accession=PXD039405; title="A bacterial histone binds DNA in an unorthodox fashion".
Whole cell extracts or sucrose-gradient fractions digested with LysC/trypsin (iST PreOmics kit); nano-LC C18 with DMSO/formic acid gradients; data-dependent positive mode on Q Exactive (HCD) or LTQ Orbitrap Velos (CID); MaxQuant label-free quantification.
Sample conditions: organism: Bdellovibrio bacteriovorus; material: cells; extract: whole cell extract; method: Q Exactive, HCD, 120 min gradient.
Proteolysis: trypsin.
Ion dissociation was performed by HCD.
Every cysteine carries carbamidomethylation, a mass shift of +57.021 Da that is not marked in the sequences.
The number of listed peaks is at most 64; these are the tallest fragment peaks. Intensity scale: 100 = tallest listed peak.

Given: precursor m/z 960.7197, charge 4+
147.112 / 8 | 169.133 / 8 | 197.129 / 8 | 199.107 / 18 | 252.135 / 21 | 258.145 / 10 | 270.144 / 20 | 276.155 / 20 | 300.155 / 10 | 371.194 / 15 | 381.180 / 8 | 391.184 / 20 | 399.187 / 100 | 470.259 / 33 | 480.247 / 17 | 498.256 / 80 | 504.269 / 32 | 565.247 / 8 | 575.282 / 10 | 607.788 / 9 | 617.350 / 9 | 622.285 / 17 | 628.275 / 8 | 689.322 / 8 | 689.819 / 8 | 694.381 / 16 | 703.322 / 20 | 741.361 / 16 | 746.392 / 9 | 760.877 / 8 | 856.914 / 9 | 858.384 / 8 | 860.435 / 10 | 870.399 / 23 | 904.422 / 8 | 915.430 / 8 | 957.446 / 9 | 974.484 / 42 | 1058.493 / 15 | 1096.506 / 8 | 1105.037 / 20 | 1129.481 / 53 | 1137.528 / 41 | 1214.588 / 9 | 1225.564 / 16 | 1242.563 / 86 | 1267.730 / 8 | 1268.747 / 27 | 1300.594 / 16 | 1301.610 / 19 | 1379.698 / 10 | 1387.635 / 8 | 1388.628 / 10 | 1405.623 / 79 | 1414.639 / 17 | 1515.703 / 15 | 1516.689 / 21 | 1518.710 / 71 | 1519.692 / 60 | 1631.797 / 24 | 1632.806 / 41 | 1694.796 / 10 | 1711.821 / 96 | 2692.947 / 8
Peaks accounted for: y1 147.11, y2 276.16, y3 391.18, y4 504.27, y5 617.35, y6 746.39, y7 860.44, y8 974.48, y9 1137.53, y10 1300.59, y11 1414.64, y12 1515.70, y14 1711.82, y19++ 1105.04, b5 628.28, b6 741.36, b7 870.40, b10 1129.48, b10++ 565.25, b11 1242.56, b12 1405.62, b12++ 703.32, b13 1518.71, b14 1631.80, y2-H2O 258.15, y8-NH3 957.45, y14-NH3 1694.80, y19-NH3++ 1096.51, b12-H2O 1387.64, VP-CO internal 169.13, VP internal 197.13, PT internal 199.11, PTA-H2O internal 252.14, PTA internal 270.14, LEG internal 300.16, PTAE internal 399.19, NEIL internal 470.26, PTAEV internal 498.26, PVTNY internal 575.28, b12-H2O isotope 1388.63, b14 isotope 1632.81
Candidate sequences:
1. EDVFHLEGSDLYLIPTAEVPVTNYYNNEILDEK	99%
Mods: none; Calculated mass: 3838.8465 Da; Explained intensity: 78%; Protein match: Serine--tRNA ligase (serS, Q6MRK1); Organism: Bdellovibrio bacteriovorus; Order not fixed by the main ion series: E1-H5, G8-D10, P15-V19, P20-V21